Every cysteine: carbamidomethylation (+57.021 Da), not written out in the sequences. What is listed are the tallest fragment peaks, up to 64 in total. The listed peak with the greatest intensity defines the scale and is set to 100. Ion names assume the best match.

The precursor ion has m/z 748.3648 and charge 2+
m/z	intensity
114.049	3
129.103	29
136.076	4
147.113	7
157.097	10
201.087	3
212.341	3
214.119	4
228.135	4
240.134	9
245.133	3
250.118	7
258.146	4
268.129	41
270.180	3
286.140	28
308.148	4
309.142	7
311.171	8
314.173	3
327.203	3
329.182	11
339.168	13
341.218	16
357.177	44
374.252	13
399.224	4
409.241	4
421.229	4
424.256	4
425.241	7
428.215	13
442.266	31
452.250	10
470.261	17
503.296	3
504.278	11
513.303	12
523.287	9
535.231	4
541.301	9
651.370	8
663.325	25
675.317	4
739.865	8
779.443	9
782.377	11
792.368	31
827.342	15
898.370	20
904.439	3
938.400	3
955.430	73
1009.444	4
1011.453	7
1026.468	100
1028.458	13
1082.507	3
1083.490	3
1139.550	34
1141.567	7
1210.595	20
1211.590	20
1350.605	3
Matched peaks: y1 +K (147.113); y3 +AR (374.252); y4 +E (503.296); y5 +C (663.325); y6 +E (792.368); y7 +Y (955.430); y8 +A (1026.468); y9 +L (1139.550); y10 +A (1210.595); b1 +(fo)-K (157.097); b2 +E (286.140); b3 +A (357.177); b4 +L (470.261); b5 +A (541.301); b11²⁺ (675.317); y7-NH3 (938.400); y8-NH3 (1009.444); b2-H2O (268.129); b3-H2O (339.168); b4-H2O (452.250); b5-H2O (523.287); a1 (129.103); a2 (258.146); a3 (329.182); a4 (442.266); a5 (513.303); internal EA (201.087); internal EAL (314.173); Y immonium (136.076); y10 isotope (1211.590)
Best match: (fo)-KEALAYECEARK
ID confidence: fairly confident
Elemental formula: C63H102N18O22S; Mass error: +0.9 ppm; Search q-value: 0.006; Protein: Uncharacterized protein (CD630_15810, Q186D6); Location: 84-95; Order not fixed by the main ion series: A10-R11

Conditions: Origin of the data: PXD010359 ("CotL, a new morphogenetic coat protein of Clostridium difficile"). In terms of species, the sample is from Clostridioides difficile 630. The sample: strain: 630; material: spores; extract: total spore proteins, urea 8 M. The proteins had been digested by trypsin. Setup: Q Exactive HF, HCD.